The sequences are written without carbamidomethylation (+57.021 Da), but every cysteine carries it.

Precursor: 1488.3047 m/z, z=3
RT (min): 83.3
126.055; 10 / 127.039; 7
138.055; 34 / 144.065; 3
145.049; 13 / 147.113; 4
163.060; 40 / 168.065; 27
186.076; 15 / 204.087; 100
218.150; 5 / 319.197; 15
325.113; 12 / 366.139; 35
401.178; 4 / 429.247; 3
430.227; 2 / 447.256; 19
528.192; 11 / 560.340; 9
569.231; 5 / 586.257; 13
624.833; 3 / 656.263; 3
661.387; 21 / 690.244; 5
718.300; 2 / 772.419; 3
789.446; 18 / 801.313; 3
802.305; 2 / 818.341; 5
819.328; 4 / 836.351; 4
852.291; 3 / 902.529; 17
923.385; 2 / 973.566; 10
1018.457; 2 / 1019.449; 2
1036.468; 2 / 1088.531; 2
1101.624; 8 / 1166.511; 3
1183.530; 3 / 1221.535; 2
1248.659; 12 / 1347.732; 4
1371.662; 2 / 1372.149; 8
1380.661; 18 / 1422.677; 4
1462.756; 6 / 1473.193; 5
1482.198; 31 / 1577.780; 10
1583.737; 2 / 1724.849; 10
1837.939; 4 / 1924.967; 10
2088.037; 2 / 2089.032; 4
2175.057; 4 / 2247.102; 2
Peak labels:
138.055: HexNAc fragment oxonium
144.065: HexNAc fragment oxonium
147.113: y_1
168.065: HexNAc-2H2O oxonium
186.076: HexNAc-H2O oxonium
204.087: HexNAc oxonium
218.150: y_2
319.197: y_3
366.139: HexHexNAc oxonium
401.178: b_4
429.247: y_4-H2O
430.227: y_4-NH3
447.256: y_4
528.192: Hex2HexNAc oxonium
560.340: y_5
569.231: b_6-NH3
586.257: b_6
624.833: y_11^2+
656.263: b_7-NH3
661.387: y_6
772.419: y_7-NH3
789.446: y_7
818.341: b_8-H2O
819.328: b_8-NH3
836.351: b_8
902.529: y_8
923.385: b_9
973.566: y_9
1018.457: b_10-H2O
1019.449: b_10-NH3
1036.468: b_10
1101.624: y_10
1166.511: b_11-NH3
1183.530: b_11
1248.659: y_11
1347.732: y_12
1380.661: Y0^2+
1462.756: y_13
1482.198: Y1^2+
1577.780: y_14
1583.737: Y2^2+
1724.849: y_15
1837.939: y_16
1924.967: y_17
2088.037: y_18
2089.032: y_18 isotope
2175.057: y_19
Leading candidate: NSQAN[Glycan:HexNAc2Hex8]ASYSLFDDVM[Oxidation]QALQTLQTAK
How sure: 90%
Precursor mass error: +0.8 ppm; Matched intensity: 81%; Bonds covered: 20 of 24; Source protein: Glucan 1,3-beta-glucosidase BGL2 (BGL2, Q5AMT2); Location: 193-217; Species: Candida albicans; Neutral mass: 4461.892 Da; Residues the ladder does not order: N1-A4, N5-A6

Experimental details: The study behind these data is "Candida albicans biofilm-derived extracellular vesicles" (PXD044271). The sample material stems from Candida albicans. Proteomic identification of proteins carried by extracellular vesicles isolated from 48-h biofilms of Candida albicans, used to study the vesicles' roles in caspofungin tolerance, biofilm detachment and proteolytic activity. The deposited run covers vesicles from strain SC5314. Recorded for this sample: strain: SC5314; material: biofilm-derived extracellular vesicles; medium: RPMI 1640 with HEPES; time: 48 h biofilm growth. The proteins were cleaved with trypsin. Acquired on Q Exactive HF.